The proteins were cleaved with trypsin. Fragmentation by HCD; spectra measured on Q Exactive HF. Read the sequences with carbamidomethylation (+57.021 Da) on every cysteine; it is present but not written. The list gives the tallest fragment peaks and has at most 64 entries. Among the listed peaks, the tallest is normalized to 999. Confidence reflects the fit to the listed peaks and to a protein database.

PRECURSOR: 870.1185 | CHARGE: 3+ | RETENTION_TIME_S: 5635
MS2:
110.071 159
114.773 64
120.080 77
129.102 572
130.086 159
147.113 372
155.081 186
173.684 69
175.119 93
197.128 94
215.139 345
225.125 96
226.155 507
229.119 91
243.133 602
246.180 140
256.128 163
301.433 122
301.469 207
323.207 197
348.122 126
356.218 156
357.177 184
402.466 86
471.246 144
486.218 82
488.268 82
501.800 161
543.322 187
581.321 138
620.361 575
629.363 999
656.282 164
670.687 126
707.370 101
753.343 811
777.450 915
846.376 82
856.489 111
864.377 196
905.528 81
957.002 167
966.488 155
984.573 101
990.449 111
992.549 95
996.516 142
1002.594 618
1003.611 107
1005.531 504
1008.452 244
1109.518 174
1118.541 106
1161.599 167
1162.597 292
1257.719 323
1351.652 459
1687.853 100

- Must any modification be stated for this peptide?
  No reportable modification.

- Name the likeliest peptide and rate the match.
  LELDQPPKADEDPGTPKPVSFTVK 99%

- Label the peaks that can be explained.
  120.080 (immonium F); 129.102 (y1-H2O); 130.086 (y1-NH3); 147.113 (y1); 155.081 (internal-PG); 197.128 (internal-PV); 215.139 (a2); 225.125 (b2-H2O); 226.155 (internal-PK); 229.119 (internal-LD); 243.133 (b2); 246.180 (y2); 256.128 (internal-PGT); 323.207 (internal-PPK); 356.218 (b3); 357.177 (internal-LDQ); 471.246 (b4); 486.218 (internal-ELDQ); 501.800 (y9^2); 543.322 (y10-H2O^2); 581.321 (y5); 620.361 (y12-H2O^2); 629.363 (y12^2); 777.450 (y7); 957.002 (y18^2); 992.549 (b9); 996.516 (y19-H2O^2); 1002.594 (y9); 1005.531 (y19^2); 1257.719 (y12); 1351.652 (b12); 1687.853 (y16)